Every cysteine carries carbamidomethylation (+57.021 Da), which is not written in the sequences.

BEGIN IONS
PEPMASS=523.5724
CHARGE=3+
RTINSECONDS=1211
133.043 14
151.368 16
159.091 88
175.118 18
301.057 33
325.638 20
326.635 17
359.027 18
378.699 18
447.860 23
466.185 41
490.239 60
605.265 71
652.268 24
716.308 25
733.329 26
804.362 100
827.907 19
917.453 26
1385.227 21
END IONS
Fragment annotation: 175.118 -> y1 +R, 490.239 -> y3 +WE, 605.265 -> y4 +D, 733.329 -> y5 +Q, 804.362 -> y6 +A, 917.453 -> y7 +L, 466.185 -> b4, 652.268 -> b5 +W, 326.635 -> b5^2, 133.043 -> a1, 159.091 -> imm(W)
Potential peptides:
  CPAHWLAQDWER: confident, 99%
Share of listed intensity explained: 72%
Cleavages seen: 7 of 11
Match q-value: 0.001
Protein: ADAMTS-like protein 2 (Adamtsl2, Q7TSK7)
Peptide ends: one end was not made by the enzyme

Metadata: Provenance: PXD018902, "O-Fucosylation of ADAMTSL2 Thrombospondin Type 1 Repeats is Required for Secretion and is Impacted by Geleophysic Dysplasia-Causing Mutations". Biological source: Mus musculus. The sample: strain: HEK293T (expression host); material: purified recombinant ADAMTSL2-Myc-6xHis protein. The proteins underwent trypsin digestion. The spectra come from Q Exactive, and fragmentation was by HCD.